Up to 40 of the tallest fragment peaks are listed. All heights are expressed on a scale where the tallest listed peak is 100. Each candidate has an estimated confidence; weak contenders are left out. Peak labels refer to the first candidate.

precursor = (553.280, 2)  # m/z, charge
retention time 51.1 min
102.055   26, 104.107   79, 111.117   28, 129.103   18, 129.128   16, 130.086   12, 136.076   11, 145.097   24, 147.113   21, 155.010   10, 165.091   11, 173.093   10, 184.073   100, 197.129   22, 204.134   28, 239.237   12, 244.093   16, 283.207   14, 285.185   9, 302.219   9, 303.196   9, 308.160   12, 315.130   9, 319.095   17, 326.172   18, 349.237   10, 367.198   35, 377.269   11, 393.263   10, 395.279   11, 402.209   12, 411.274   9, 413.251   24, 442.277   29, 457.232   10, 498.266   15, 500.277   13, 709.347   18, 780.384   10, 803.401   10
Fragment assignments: 147.113 (y1 +K); 204.134 (y2 +G); 367.198 (y3 +Y); 709.347 (y6 +NEV); 780.384 (y7 +A); 326.172 (b3 +(pyro)-QIT); 129.103 (y1-H2O); 130.086 (y1-NH3); 308.160 (b3-H2O); 197.129 (a2); 315.130 (int ANE); 102.055 (Imm-E); 136.076 (Imm-Y)
Sequences that fit: {"(pyro)-QITANEVYGK": "secure"}
Modifications: cyclisation to pyroglutamate on the N-terminus | Formula: C49H76N12O17 | Theoretical neutral mass: 1104.5451 Da | Protein match: Protein piccolo (PCLO, Q9Y6V0) | Residues: 2757-2766 | Organism: Homo sapiens | Neutral mass: 1104.545 Da

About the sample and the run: organism=Homo sapiens. Digest: trypsin. Fragmentation was done with HCD.